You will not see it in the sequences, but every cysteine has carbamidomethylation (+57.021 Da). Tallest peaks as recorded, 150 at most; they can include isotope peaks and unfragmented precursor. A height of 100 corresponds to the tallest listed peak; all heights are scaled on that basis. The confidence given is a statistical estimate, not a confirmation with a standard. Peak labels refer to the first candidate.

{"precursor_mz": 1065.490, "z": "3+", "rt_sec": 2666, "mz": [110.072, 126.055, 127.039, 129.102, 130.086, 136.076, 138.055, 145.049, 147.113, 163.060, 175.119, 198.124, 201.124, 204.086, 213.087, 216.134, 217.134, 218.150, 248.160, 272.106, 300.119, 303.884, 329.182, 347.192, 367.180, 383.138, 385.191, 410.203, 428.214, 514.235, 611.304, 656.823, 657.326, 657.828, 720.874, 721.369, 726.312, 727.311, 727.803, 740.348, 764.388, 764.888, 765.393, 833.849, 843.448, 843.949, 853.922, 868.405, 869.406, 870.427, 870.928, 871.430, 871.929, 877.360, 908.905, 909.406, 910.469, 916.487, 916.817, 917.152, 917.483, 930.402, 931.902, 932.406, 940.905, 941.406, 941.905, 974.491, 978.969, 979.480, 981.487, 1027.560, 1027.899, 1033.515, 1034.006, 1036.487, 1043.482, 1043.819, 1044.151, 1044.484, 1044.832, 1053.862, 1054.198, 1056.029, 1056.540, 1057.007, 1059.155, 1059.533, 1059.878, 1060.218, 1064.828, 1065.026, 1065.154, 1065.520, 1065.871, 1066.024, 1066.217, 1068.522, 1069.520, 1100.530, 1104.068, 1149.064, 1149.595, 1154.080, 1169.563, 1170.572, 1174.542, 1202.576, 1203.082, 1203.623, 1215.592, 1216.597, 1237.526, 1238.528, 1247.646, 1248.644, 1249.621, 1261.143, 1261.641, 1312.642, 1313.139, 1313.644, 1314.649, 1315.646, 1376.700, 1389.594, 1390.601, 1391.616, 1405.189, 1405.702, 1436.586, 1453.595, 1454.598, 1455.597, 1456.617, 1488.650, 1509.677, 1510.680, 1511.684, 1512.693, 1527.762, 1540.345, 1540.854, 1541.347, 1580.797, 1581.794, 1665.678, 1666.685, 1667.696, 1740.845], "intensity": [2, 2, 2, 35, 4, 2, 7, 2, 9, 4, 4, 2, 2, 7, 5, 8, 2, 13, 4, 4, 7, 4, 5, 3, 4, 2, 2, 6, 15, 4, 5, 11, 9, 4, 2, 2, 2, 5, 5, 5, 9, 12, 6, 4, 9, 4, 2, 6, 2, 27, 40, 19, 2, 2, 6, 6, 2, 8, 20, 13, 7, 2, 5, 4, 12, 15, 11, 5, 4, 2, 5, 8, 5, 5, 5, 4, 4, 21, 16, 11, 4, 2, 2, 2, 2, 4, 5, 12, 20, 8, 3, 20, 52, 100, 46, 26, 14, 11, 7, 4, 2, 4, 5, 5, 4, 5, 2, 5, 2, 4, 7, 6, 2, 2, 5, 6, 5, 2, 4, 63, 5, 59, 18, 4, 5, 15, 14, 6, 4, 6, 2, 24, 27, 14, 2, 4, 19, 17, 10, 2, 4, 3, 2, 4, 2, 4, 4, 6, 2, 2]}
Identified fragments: y1 +K at 147.113, y2 +A at 218.150, y3 +E at 347.192, y5 +TY at 611.304, y6 +E at 740.348, y7 +Q at 868.405, y8 +L at 981.487, y9 +S at 1068.522, y10 +F at 1215.592, y11 +P at 1312.642, y11(2+) at 656.823, y12(2+) +K at 720.874, y13 +S at 1527.762, y13(2+) at 764.388, y15(2+) +PD at 870.427, b14(2+) at 833.849, b25(2+) at 1488.650, y1-H2O at 129.102, y1-NH3 at 130.086, y2-NH3 at 201.124, y3-H2O at 329.182, b2-NH3 at 272.106, b3-NH3 at 385.191, b4-NH3 at 514.235, parent-H2O(3+) at 1059.155, parent(3+) at 1065.154, internal-PDS at 300.119, internal-PDSK at 428.214, imm. Y at 136.076, y11(2+) 13C at 657.326, y11(2+) 13C2 at 657.828, y12(2+) 13C at 721.369, y13(2+) 13C at 764.888, y13(2+) 13C2 at 765.393, y7 13C at 869.406, y15(2+) 13C at 870.928, y15(2+) 13C2 at 871.430, y15(2+) 13C3 at 871.929, y9 13C at 1069.520, y10 13C at 1216.597, y11 13C at 1313.644, y11 13C2 at 1314.649, y11 13C3 at 1315.646
Call: CKLEEMGFKDTDPDSKPFSLQETYEAK with an M+1 precursor
Certainty: very low, 30%

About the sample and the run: The sample was prepared from Homo sapiens. Conditions of this sample: material: right atrium biopsy; clinical group: mitral valve regurgitation; fraction: 10. Protease used: trypsin. Measured on Q Exactive (HCD).